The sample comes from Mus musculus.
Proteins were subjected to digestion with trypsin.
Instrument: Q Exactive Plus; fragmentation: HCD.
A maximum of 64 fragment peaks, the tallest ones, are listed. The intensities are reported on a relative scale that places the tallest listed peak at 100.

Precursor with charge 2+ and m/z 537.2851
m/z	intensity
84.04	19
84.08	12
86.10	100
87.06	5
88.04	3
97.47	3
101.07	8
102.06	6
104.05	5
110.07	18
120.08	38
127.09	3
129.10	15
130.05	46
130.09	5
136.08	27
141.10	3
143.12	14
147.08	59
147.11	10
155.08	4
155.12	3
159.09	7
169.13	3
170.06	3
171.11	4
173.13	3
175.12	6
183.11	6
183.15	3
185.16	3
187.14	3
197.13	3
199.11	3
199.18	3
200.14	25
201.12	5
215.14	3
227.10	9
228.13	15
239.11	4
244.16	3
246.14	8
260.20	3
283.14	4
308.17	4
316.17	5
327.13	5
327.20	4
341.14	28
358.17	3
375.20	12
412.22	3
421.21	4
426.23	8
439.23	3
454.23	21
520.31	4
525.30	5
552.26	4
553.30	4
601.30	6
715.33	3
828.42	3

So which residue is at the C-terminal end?
Glutamine, written Q.

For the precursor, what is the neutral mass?
1072.556 Da; that is (m/z − 1.00728) times 2.

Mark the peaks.
86.10 → immonium L/I
147.08 → y1
130.05 → y1-NH3
120.08 → immonium F
341.14 → internal PEN
200.14 → a2
454.23 → internal PENL
84.04 → immonium E-H2O
228.13 → b2
375.20 → b3
227.10 → internal PE
246.14 → y2
101.07 → immonium Q
102.06 → immonium E
601.30 → b5
87.06 → a1
327.20 → internal NLV
358.17 → b3-NH3
199.11 → internal PE-CO
828.42 → b7
715.33 → b6

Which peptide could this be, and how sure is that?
{"NLFPENLVQ": 0.98}

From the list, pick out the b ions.
b2, b3, b5, b6 and b7.

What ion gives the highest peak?
m/z: 86.10 | Ion: immonium L/I | Description: the immonium ion of leucine or isoleucine

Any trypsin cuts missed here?
No.

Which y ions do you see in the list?
y1 and y2.